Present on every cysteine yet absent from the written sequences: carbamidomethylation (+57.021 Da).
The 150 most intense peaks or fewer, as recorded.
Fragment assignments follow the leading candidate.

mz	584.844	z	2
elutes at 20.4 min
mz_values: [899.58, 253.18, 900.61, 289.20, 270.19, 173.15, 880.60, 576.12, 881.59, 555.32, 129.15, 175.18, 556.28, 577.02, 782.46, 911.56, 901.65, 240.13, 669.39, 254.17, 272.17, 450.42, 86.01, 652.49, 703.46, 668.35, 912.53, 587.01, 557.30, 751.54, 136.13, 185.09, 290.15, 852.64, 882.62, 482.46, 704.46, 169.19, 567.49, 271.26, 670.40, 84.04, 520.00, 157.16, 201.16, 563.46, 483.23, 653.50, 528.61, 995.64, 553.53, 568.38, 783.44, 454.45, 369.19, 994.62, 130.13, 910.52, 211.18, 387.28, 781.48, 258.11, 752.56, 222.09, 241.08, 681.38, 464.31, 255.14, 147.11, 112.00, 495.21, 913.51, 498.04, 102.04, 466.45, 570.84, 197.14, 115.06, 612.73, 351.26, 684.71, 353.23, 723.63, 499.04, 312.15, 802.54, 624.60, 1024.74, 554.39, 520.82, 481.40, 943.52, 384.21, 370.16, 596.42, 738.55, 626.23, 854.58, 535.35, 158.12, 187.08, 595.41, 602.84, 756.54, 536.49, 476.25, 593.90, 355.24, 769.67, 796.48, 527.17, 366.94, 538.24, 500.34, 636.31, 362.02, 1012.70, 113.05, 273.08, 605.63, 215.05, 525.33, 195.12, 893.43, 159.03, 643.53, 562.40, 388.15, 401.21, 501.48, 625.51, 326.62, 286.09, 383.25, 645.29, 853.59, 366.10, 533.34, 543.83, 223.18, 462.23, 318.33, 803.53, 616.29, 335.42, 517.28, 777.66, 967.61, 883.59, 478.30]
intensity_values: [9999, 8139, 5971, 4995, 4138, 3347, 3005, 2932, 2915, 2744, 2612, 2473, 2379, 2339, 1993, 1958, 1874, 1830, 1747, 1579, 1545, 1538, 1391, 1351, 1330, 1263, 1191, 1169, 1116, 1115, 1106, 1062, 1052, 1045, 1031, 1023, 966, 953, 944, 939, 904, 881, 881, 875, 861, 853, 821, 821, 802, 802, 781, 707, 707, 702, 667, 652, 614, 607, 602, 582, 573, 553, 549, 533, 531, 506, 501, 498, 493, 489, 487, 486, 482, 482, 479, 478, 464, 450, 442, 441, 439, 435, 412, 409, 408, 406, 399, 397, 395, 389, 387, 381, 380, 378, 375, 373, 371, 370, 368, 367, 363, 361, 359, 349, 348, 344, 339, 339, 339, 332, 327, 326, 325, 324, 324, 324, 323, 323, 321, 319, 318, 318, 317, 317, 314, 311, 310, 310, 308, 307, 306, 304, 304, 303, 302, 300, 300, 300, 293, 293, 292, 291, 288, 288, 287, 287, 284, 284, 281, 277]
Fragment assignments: 175.18 = y1+ +R, 289.20 = y2+ +N, 517.28 = y4+ +VE, 703.46 = y6+ +SV, 802.54 = y7+ +V, 899.58 = y8+ +P, 450.42 = y8++, 528.61 = y9++ +R, 270.19 = b2+ +LR, 466.45 = b4+ +PV, 652.49 = b6+ +SV, 751.54 = b7+ +V, 880.60 = b8+ +E, 994.62 = b9+ +N, 157.16 = y1-H2O+, 272.17 = y2-NH3+, 401.21 = y3-NH3+, 500.34 = y4-NH3+, 253.18 = b2-NH3+, 535.35 = b5-H2O+, 852.64 = a8+, 576.12 = parent-H2O++, 752.56 = b7+ M+1, 900.61 = y8+ M+1
Likeliest peptide: LRPVSVVENR
Estimated confidence: 0.99
PTMs: none
Calculated monoisotopic mass: 1167.6724 Da
Intensity explained: 39%
Protein's organism: Toxoplasma gondii
Precursor neutral mass: 1167.673 Da
Residues whose order the peaks leave open: S5-V6

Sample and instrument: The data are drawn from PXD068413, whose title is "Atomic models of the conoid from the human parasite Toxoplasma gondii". Organism(s): Toxoplasma gondii. Isolated conoid preparation run on 12% Bis-Tris SDS-PAGE, lanes cut into three sections and pooled, in-gel trypsin digestion; 2 h gradient on C18 CSH nanocolumn, Orbitrap Eclipse OT-IT-HCD. The proteins underwent trypsin digestion. Instrument used: Orbitrap Eclipse. Low-resolution MS/MS; allow 0.5 m/z on fragment masses.